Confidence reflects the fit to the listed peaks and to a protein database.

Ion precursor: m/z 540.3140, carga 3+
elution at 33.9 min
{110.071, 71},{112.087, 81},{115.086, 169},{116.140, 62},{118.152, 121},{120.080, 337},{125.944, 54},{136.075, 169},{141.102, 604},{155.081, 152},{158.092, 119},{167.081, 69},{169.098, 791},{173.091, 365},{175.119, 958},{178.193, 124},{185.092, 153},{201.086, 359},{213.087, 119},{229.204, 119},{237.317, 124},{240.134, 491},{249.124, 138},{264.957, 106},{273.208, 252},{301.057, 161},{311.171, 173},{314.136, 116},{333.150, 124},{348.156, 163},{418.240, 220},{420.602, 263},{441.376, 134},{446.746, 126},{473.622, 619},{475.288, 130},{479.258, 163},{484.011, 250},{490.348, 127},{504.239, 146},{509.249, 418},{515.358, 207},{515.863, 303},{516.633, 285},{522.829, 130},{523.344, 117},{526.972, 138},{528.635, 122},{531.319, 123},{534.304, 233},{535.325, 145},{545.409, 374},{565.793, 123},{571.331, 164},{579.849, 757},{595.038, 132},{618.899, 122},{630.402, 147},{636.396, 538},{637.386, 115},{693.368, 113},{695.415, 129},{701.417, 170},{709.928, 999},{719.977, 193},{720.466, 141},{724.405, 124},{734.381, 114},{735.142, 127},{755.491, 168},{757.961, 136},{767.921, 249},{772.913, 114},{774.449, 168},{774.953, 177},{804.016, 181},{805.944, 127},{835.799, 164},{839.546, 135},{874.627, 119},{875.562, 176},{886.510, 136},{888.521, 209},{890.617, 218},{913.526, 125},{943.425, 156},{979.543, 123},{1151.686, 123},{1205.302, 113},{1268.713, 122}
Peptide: AEFLNK[+28.0313]SVQK[+28.0313]SGVR
Assignment confidence: high, 90%
Calculated mass: 1617.9202 Da
Mass error: -0.0 ppm
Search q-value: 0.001
Protein match: Caldesmon 1 (Cald1, E9QA15)
Position in protein: 626-639
Precursor neutral mass: 1617.920 Da
Order not shown by the fragments: S7-K10, S11-V13
Peak annotations:
175.119	y1
418.240	y4
888.521	y8
522.829	y9(2+)
579.849	y10(2+)
636.396	y11(2+)
709.928	y12(2+)
473.622	y12(3+)
774.449	y13(2+)
516.633	y13(3+)
201.086	b2
348.156	b3
158.092	y1-NH3
571.331	y10-NH3(2+)
701.417	y12-NH3(2+)
173.091	a2
534.304	parent-H2O(3+)
112.087	immonium R-NH3
120.080	immonium F
774.953	y13(2+)+i

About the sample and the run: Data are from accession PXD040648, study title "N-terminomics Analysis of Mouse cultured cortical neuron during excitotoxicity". Sampled organism(s): Mus musculus. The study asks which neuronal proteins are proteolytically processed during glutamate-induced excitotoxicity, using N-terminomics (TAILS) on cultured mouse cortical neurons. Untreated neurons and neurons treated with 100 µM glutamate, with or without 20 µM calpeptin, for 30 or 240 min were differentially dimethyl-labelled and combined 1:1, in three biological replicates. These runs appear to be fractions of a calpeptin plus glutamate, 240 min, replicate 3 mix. The sample: strain: C57BL/6; material: primary cortical neurons (embryonic, 7 days in vitro); medium: neurobasal medium with B27; extract: N-terminal peptide enrichment (TAILS); fraction: fraction 2. The digesting enzyme was trypsin. Which instrument and fragmentation? LTQ Orbitrap and HCD.